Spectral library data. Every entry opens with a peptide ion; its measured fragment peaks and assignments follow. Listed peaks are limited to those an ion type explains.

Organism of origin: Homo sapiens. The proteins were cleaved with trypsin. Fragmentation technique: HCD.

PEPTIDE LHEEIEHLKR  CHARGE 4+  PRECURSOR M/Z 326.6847
110.072 43 immonium H
175.120 31 y1
223.156 9 a2
249.100 35 internal HE-18
251.152 46 b2
267.110 15 internal HE
277.184 58 y4(2+)
303.216 33 y2
332.700 100 y5-18(2+)
341.705 40 y5(2+)
362.183 9 b3-18
378.142 6 internal HEE-18
380.198 34 b3
396.153 6 internal HEE
397.549 43 y9(3+)
416.300 50 y3
453.764 16 y7-18(2+)
491.226 7 b4-18
553.360 15 y4
682.401 6 y5
Match confidence: confident